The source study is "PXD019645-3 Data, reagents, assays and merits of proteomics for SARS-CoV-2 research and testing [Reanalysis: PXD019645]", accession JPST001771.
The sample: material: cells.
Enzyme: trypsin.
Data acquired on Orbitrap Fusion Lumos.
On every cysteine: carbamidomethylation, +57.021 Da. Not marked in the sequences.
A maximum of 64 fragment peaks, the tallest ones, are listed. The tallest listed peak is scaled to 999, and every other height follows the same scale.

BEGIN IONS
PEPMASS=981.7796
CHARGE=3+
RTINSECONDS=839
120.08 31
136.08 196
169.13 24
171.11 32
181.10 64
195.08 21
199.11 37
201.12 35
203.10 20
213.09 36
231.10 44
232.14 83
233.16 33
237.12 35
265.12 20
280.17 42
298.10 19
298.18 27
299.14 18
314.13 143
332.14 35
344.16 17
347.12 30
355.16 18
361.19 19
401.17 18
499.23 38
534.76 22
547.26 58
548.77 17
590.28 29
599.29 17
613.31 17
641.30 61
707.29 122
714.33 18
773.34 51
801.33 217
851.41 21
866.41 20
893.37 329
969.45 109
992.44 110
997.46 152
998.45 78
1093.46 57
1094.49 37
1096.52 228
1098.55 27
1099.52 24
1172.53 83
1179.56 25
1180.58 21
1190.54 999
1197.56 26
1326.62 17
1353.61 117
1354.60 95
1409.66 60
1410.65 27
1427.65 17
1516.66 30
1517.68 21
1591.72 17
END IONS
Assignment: FLQDHCPVVTETYYPTVWCWEGR
Est. probability: 99%
Mods: only the fixed ones
Chemical formula: C135H187N33O38S2
Precursor error: +0.5 ppm
Explained intensity: 88%
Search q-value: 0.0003
Residues whose order the peaks leave open: F1-H5, P7-V8, P15-T16, G22-R23
Assignments: [(232.14, "y2"), (361.19, "y3"), (181.10, "y3 2+"), (547.26, "y4"), (707.29, "y5"), (893.37, "y6"), (992.44, "y7"), (1190.54, "y9"), (1353.61, "y10"), (1516.66, "y11"), (641.30, "b5"), (801.33, "b6"), (401.17, "b6 2+"), (997.46, "b8"), (499.23, "b8 2+"), (1096.52, "b9"), (548.77, "b9 2+"), (1197.56, "b10"), (599.29, "b10 2+"), (1326.62, "b11"), (1427.65, "b12"), (714.33, "b12 2+"), (344.16, "y3-NH3"), (1172.53, "y9-H2O"), (1179.56, "b10-H2O"), (590.28, "b10-H2O 2+"), (1409.66, "b12-H2O"), (1410.65, "b12-NH3"), (233.16, "a2"), (613.31, "a5"), (773.34, "a6"), (969.45, "a8"), (171.11, "int. PT-CO"), (199.11, "int. PT"), (201.12, "int. VT"), (203.10, "int. TE-CO"), (213.09, "int. TE-H2O"), (231.10, "int. TE"), (237.12, "int. TY-CO"), (265.12, "int. TY"), (280.17, "int. PTV-H2O"), (298.10, "int. HC"), (298.18, "int. PTV"), (314.13, "int. TET-H2O"), (332.14, "int. TET"), (347.12, "int. WC"), (120.08, "immonium F"), (136.08, "immonium Y")]